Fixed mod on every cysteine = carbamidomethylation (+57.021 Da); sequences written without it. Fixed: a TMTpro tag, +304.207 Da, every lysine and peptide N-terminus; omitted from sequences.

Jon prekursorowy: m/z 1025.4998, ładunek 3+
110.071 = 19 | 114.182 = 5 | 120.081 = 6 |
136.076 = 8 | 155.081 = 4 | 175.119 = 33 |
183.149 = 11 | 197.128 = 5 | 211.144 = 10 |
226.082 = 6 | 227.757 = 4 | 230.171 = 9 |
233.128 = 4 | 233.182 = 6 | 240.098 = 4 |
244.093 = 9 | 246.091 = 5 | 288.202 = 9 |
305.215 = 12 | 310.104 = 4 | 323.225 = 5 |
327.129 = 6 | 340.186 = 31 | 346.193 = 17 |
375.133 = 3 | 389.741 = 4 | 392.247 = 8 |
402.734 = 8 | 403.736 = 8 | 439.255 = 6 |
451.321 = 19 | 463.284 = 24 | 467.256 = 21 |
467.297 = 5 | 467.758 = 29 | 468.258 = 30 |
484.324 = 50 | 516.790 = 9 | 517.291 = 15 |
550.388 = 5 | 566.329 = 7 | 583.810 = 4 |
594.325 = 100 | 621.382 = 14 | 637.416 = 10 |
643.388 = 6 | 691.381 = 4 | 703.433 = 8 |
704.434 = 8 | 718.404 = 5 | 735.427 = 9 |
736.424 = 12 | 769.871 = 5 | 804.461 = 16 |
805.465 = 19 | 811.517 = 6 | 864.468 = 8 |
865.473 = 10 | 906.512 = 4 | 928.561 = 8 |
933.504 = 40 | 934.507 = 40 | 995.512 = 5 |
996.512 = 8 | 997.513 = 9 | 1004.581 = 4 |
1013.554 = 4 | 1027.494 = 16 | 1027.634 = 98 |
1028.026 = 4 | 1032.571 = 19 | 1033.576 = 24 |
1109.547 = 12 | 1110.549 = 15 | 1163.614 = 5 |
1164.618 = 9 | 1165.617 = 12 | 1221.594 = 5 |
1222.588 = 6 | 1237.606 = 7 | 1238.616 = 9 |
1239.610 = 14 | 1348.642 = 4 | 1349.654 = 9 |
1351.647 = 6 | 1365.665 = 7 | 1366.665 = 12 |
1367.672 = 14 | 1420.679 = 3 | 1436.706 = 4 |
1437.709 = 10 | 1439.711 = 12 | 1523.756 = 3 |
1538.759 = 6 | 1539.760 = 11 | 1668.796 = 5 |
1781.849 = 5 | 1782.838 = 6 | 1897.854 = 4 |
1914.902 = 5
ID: SAMPIEVMMNETAQQNMENHPVIR - 99%
Mods: only the fixed ones | Molecular formula: C122[13C]7H213N35[15N]2O41S4 | Intensity explained: 45% | Bonds covered: 19 of 23 | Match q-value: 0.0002 | Protein match: Cleavage stimulation factor subunit 1 (CSTF1, Q05048) | Position in protein: 144-167 | Taxon: Homo sapiens | Order not fixed by the main ion series: M9-T12, P21-V22
Identified fragments:
110.071  immonium H
175.119  y1
288.202  y2
305.215  cleaved tag
340.186  int(PIE)
375.133  int(MNE)
392.247  b1
439.255  int(PIEV)
463.284  b2
467.297  y4-NH3
484.324  y4
566.329  a3
594.325  b3
621.382  y5
691.381  b4
718.404  y6-NH3
735.427  y6
804.461  b5
864.468  y7
933.504  b6
934.507  b6 isotope
995.512  y8
1004.581  a7
1032.571  b7
1109.547  y9
1110.549  y9 isotope
1163.614  b8
1237.606  y10
1238.616  y10 isotope
1239.610  y10 2nd isotope
1348.642  y11-NH3
1365.665  y11
1436.706  y12

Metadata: The sample originates from Homo sapiens. Sample conditions: material: cells. The proteins had been digested by trypsin. The fragmentation method was HCD.